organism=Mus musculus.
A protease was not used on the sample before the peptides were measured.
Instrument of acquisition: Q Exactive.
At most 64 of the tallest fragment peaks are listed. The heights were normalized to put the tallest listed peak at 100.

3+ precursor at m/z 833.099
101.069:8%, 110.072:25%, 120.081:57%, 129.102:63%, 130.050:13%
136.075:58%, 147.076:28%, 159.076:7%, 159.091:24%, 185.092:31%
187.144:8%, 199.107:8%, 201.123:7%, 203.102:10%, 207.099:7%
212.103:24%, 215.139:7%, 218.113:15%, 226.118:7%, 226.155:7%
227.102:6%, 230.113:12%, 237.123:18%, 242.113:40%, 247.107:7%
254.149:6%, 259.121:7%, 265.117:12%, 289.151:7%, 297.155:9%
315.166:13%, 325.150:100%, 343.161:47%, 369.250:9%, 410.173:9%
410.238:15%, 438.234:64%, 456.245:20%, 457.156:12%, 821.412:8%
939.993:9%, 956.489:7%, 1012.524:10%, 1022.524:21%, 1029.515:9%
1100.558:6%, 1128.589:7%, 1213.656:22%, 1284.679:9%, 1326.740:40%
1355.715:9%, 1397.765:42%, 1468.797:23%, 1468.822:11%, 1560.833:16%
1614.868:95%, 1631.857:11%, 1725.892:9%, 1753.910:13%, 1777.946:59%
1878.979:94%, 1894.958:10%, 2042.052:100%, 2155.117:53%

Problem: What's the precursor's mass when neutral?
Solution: By the relation M = (m/z − 1.00728) × 3, M is 2496.275 Da.

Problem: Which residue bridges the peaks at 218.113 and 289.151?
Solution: The separation is 71.038, consistent with alanine (A) at residue mass 71.037.

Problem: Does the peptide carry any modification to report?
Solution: Yes. To report: acetylation on the N-terminus.

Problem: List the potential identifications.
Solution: (ac)-AAGTLYTYPENWRAFKALIAAQ
Confidence: near certain
Could also be: none found

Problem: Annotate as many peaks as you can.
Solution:
m/z 101.069: imm Q
m/z 120.081: imm F
m/z 130.050: y(1)-NH3
m/z 136.075: imm Y
m/z 147.076: y(1)
m/z 159.076: internal GT
m/z 159.091: imm W
m/z 185.092: b(2)
m/z 187.144: internal TL-CO
m/z 199.107: internal PE-CO
m/z 212.103: internal AGT-H2O
m/z 215.139: internal TL
m/z 218.113: y(2)
m/z 227.102: internal PE
m/z 230.113: internal AGT
m/z 237.123: internal YT-CO
m/z 242.113: b(3)
m/z 247.107: internal YT-H2O
m/z 265.117: internal YT
m/z 289.151: y(3)
m/z 315.166: a(4)
m/z 325.150: b(4)-H2O
m/z 343.161: b(4)
m/z 369.250: internal ALIA
m/z 438.234: b(5)-H2O
m/z 456.245: b(5)
m/z 939.993: y(16)^2+
m/z 1012.524: y(17)-H2O^2+
m/z 1128.589: y(19)^2+
m/z 1614.868: y(14)
m/z 1777.946: y(15)
m/z 1878.979: y(16)
m/z 2042.052: y(17)
m/z 2155.117: y(18)

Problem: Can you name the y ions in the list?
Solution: y1, y2, y3, y14, y15, y16, y17, y18 and y19.

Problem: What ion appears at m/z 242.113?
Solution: What appears at m/z 242.113 is b(3), namely the first 3 residues (AAG), charge 1+.

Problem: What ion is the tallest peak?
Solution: It is y(17) at m/z 2042.052: the last 17 residues (YTYPENWRAFKALIAAQ), charge 1+.

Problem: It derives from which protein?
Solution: Elongation factor 1-gamma (Eef1g, Q9D8N0), residues 2 to 23.